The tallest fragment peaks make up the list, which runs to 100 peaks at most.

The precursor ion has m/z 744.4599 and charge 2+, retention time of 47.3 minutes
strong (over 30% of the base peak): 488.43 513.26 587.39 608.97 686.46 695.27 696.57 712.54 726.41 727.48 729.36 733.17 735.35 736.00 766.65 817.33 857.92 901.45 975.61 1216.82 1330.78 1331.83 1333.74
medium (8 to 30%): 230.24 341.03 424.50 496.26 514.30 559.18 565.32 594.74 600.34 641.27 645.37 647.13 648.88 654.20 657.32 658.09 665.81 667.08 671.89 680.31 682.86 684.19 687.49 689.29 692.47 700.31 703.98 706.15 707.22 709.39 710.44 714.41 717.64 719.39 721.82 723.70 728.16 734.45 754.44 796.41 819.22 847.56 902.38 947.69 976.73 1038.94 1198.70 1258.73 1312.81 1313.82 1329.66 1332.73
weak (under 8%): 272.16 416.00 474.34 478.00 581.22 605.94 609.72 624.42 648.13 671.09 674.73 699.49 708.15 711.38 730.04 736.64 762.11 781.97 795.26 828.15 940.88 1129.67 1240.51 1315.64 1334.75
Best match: [+229.1629]-K[+229.1629]FLQPGSPR (99%)
Elemental formula: C63[13C]8H116N16[15N]2O16 | Calculated mass: 1486.9026 Da | Error: +1.8 ppm | Matched intensity: 26% | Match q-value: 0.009 | Precursor neutral mass: 1486.905 Da
Fragment matches:
272.16	y2
513.26	y5
641.27	y6
754.44	y7
901.45	y8
587.39	b1
734.45	b2
847.56	b3
975.61	b4
488.43	b4²⁺
1129.67	b6
1216.82	b7
608.97	b7²⁺
1313.82	b8
496.26	y5-NH3
624.42	y6-NH3
1198.70	b7-H2O
735.35	prec-H2O²⁺
514.30	y5 13C
902.38	y8 13C
976.73	b4 13C

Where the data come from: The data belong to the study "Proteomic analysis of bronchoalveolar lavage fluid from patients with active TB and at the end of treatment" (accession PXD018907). Derived from Homo sapiens. Sample details: material: bronchoalveolar lavage fluid supernatant; mixed groups: active TB pretreatment and end of treatment in one TMT set; extract: albumin and IgG depleted, C18 StageTip fractionated peptides; fraction: fraction 8. Digestion enzyme: trypsin. The peptide ions were fragmented by CID; the mass spectrometer was Orbitrap Fusion Lumos. Fragment masses are of low resolution, good to about 0.5 m/z.